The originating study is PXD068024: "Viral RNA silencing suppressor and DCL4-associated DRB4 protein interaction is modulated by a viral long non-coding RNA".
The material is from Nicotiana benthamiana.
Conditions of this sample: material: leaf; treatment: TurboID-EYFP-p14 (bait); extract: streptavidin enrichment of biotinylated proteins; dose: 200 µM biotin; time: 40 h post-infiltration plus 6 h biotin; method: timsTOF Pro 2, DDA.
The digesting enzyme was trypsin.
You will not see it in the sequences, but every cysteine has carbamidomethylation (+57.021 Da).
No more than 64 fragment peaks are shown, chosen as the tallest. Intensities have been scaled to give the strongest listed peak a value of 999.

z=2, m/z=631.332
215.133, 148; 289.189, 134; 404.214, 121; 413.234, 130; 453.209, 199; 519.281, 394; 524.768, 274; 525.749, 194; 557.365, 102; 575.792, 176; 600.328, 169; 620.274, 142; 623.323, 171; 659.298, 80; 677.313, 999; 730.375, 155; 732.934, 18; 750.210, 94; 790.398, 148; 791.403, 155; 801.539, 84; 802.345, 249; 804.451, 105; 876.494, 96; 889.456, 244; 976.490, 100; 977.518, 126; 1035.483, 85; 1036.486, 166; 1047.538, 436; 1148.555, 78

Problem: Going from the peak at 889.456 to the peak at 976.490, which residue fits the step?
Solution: Spacing 87.034 -> serine (S), residue mass 87.032.

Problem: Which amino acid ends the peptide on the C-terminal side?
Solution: That is lysine (K).

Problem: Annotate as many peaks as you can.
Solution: 289.189 y3 | 404.214 y4 | 677.313 y7 | 790.398 y8 | 889.456 y9 | 976.490 y10 | 1047.538 y11 | 659.298 y7-18

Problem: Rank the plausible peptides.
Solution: TLASVLGSEDAAK (confident, 99%)

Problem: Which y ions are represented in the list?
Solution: y3, y4, y7, y8, y9, y10 and y11.

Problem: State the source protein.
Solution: Subtilisin-like protease (LOC104234245, A0A1U7XHY8, Nicotiana sylvestris), residues 54 to 66.

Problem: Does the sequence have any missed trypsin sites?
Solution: No missed sites.

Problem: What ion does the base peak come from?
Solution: The ion y7 accounts for m/z 677.313: the last 7 residues (GSEDAAK), charge 1+.